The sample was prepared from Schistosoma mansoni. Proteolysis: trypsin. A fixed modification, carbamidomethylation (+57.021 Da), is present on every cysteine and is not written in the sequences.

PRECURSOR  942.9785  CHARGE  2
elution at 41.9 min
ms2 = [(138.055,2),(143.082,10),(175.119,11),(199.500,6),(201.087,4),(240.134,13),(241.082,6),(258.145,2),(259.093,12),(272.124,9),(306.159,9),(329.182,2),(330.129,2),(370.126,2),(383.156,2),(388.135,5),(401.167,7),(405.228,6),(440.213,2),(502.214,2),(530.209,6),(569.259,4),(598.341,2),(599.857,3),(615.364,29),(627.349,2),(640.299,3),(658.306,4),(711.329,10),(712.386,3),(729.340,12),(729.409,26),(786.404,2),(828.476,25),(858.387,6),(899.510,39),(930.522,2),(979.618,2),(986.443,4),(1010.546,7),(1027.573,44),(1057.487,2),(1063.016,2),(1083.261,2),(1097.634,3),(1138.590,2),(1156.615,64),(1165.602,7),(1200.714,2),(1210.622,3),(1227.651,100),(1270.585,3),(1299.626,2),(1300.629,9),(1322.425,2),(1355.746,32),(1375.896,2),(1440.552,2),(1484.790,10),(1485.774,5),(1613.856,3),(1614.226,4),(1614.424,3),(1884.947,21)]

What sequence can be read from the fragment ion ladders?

Precursor record: m/z 942.9785 | charge 2+ | neutral mass 1883.942 Da.

y series, C-terminal end first, starting from the mass of water plus a proton (19.018):
y1 175.119: +156.101 = R
y2 306.159: +131.040 = M
y3 405.228: +99.069 = V
y5 615.364: +210.136 = a mass that would fit L/I + P
y6 729.409: +114.045 = N
y7 828.476: +99.067 = V
y8 899.510: +71.034 = A
y9 1027.573: +128.063 = Q
y10 1156.615: +129.042 = E
y11 1227.651: +71.036 = A
y12 1355.746: +128.095 = K
y13 1484.790: +129.044 = E
The last y ion falls 400.16 short of MH+, which corresponds to a gap of unknown composition

Starting from a proton (1.007), the b series reads from the N-terminus:
b2 143.082: +142.075 = maybe A + A
b3 272.124: +129.042 = E
b4 401.167: +129.043 = E
b5 530.209: +129.042 = E
b6 658.306: +128.097 = K
b7 729.340: +71.034 = A
b8 858.387: +129.047 = E
b9 986.443: +128.056 = Q
b10 1057.487: +71.044 = A
b12 1270.585: +213.098 = a mass that would fit N + V

Putting the steps together: [gap 142.075]EEEKAEQAVN[gap 210.136]VMR. This is not a full sequence.

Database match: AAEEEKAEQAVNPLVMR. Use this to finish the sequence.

AA weighs 142.074, for the gap of 142.075.
PL weighs 210.137, for the gap of 210.136.
The whole peptide comes to 1883.941 Da, against 1883.942 measured.

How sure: 0.99
Matched peaks:
| m/z | ion |
|---|---|
| 143.082 | b2 |
| 175.119 | y1 |
| 201.087 | internal-AE |
| 240.134 | internal-EK-H2O |
| 241.082 | internal-EE-H2O |
| 258.145 | internal-EK |
| 259.093 | internal-EE |
| 272.124 | b3 |
| 306.159 | y2 |
| 329.182 | internal-EKA |
| 330.129 | internal-AEE |
| 370.126 | internal-EEE-H2O |
| 383.156 | b4-H2O |
| 388.135 | internal-EEE |
| 401.167 | b4 |
| 405.228 | y3 |
| 502.214 | a5 |
| 530.209 | b5 |
| 598.341 | y5-NH3 |
| 615.364 | y5 |
| 640.299 | b6-H2O |
| 658.306 | b6 |
| 711.329 | b7-H2O |
| 712.386 | y6-NH3 |
| 729.340 | b7 |
| 729.409 | y6 |
| 828.476 | y7 |
| 858.387 | b8 |
| 899.510 | y8 |
| 986.443 | b9 |
| 1010.546 | y9-NH3 |
| 1027.573 | y9 |
| 1057.487 | b10 |
| 1156.615 | y10 |
| 1210.622 | y11-NH3 |
| 1227.651 | y11 |
| 1270.585 | b12 |
| 1355.746 | y12 |
| 1484.790 | y13 |
| 1884.947 | prec |